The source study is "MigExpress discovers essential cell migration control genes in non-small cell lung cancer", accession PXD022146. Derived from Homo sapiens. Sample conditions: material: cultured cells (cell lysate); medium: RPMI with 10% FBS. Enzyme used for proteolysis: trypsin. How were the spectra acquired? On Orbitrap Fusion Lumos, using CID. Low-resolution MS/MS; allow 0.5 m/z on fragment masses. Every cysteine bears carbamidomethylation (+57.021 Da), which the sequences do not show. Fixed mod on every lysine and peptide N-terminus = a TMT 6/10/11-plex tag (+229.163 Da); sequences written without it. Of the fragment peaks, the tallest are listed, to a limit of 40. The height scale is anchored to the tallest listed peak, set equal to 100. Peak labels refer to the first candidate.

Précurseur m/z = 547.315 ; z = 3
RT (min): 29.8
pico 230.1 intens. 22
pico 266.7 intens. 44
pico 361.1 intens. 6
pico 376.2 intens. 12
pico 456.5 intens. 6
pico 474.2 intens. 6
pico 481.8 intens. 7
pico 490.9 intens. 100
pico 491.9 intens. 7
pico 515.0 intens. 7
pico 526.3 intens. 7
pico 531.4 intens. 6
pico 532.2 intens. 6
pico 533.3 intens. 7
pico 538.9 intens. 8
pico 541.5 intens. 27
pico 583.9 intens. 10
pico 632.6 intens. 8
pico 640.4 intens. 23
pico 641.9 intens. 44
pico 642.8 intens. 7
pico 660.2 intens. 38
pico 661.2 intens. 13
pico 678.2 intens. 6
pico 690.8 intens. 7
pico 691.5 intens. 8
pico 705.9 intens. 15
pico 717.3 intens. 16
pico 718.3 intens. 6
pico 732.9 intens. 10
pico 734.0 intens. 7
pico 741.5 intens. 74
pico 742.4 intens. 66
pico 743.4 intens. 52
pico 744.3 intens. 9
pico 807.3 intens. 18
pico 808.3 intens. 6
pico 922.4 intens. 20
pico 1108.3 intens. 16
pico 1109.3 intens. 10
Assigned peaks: y1 = 376.2 | y2 = 532.2 | y2^2+ = 266.7 | y6^2+ = 490.9 | y8^2+ = 583.9 | y9^2+ = 640.4 | b1 = 361.1 | b2 = 474.2 | b4 = 660.2 | b5 = 807.3 | b8 = 1108.3 | b9^2+ = 632.6 | y4-NH3 = 717.3 | y6-H2O^2+ = 481.8 | precursor-H2O^3+ = 541.5 | b4 13C = 661.2 | y4-NH3 13C = 718.3 | b5 13C = 808.3 | b8 13C = 1109.3
Ranking:
  MIGEFVSDRK, probability 99%
Mods: only the fixed ones
Monoisotopic mass: 1638.9169 Da
Intensity explained: 48%
Bond coverage: 6 of 9
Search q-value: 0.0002
Protein: Golgi-specific brefeldin A-resistance guanine nucleotide exchange factor 1 (GBF1, Q92538)
Residues: 751-760
Taxon: Homo sapiens
Observed mass: 1638.923 Da
Stretches of unproven order: G3-E4, V6-D8